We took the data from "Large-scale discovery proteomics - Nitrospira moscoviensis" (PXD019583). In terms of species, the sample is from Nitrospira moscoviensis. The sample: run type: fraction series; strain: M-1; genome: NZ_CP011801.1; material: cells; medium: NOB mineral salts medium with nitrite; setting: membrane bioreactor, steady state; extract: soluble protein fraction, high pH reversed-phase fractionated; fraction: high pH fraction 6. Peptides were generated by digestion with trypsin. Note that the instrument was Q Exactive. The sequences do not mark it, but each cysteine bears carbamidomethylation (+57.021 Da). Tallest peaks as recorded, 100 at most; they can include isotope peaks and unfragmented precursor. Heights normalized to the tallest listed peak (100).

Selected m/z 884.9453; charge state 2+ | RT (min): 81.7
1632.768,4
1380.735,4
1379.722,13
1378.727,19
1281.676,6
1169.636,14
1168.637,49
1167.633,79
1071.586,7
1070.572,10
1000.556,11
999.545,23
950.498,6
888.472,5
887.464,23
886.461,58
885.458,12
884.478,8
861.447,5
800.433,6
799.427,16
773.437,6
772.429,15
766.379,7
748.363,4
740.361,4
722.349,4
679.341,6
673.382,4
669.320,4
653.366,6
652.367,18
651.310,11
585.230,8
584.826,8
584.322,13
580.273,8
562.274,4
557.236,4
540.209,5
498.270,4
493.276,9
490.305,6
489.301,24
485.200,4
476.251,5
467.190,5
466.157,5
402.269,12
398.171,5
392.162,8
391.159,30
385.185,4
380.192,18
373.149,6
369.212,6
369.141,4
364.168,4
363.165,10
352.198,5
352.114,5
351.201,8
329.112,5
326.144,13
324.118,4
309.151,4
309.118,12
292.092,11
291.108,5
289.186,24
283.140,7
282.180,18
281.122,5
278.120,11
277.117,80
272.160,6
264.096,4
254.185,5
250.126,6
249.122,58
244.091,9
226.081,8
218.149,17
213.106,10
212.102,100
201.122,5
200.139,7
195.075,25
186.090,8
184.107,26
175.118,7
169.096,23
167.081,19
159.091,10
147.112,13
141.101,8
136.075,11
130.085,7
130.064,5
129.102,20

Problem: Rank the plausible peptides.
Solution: FENPNPAISFYSLAAK (very strong, 99%)

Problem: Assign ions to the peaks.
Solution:
ion	m/z
y1	147.11
y2	218.15
y3	289.19
y4	402.27
y5	489.30
y6	652.37
y7	799.43
y9	999.55
y11	1167.63
y11^2	584.32
y12	1281.68
y13	1378.73
b2	277.12
b3	391.16
y1-H2O	129.10
y1-NH3	130.09
y2-H2O	200.14
y2-NH3	201.12
y3-NH3	272.16
b3-H2O	373.15
b5-NH3	585.23
a2	249.12
a3	363.17
int. PA-CO	141.10
int. PA	169.10
int. NP-CO	184.11
int. NP	212.10
int. EN-H2O	226.08
int. EN	244.09
int. PAI	282.18
int. NPA	283.14
int. PNP	309.15
int. NPN	326.14
int. PAIS	369.21
int. PNPA	380.19
int. SFY	398.17
int. SFYS	485.20
int. PNPAI	493.28
int. PAISFY	679.34
Imm-Y	136.08
int. NP M+1	213.11
a2 M+1	250.13
b2 M+1	278.12
a3 M+1	364.17
b3 M+1	392.16
y5 M+1	490.31
y11^2 M+1	584.83
y6 M+1	653.37
y7 M+1	800.43
y9 M+1	1000.56
y11 M+1	1168.64
y11 M+2	1169.64
y13 M+1	1379.72
y13 M+2	1380.74

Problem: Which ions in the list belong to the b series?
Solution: b2 and b3.